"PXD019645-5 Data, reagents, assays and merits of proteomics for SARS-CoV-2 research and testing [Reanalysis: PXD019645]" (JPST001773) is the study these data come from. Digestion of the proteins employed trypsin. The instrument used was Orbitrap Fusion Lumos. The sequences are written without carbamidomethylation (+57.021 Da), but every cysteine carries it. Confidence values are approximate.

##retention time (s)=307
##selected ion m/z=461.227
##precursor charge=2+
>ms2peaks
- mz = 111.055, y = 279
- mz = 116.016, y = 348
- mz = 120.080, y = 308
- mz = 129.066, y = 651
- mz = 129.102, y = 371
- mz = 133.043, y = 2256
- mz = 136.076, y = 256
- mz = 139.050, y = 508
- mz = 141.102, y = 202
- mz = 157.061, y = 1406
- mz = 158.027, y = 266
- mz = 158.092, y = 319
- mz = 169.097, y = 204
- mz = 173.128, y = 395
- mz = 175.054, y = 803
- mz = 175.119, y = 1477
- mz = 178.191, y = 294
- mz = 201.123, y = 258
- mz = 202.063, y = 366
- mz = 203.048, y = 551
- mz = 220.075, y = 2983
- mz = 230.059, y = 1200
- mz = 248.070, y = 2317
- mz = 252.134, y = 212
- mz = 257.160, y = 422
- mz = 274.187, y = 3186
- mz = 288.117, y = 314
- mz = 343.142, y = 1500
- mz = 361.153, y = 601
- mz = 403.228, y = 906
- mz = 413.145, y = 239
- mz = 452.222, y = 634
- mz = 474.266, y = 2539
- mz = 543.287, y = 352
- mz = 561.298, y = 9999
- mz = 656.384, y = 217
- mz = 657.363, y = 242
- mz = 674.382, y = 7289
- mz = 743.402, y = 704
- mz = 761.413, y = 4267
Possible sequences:
  CSLSAEVR [almost certain, 99%]
Mods: only the fixed ones
Chemical formula: C36H64N12O14S
Monoisotopic mass: 920.4386 Da
Intensity explained: 85%
Cleavages seen: 7 of 7
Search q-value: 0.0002
Residues whose order the peaks leave open: none
Fragment assignments:
y1 +R	175.119
y2 +V	274.187
y3 +E	403.228
y4 +A	474.266
y5 +S	561.298
y6 +L	674.382
y7 +S	761.413
b2 +CS	248.070
b3 +L	361.153
y1-NH3	158.092
y2-NH3	257.160
y5-H2O	543.287
y7-H2O	743.402
b2-H2O	230.059
b3-H2O	343.142
a1	133.043
a2	220.075
p-H2O^2+	452.222
int. SL-CO	173.128
int. SL	201.123
int. SAE	288.117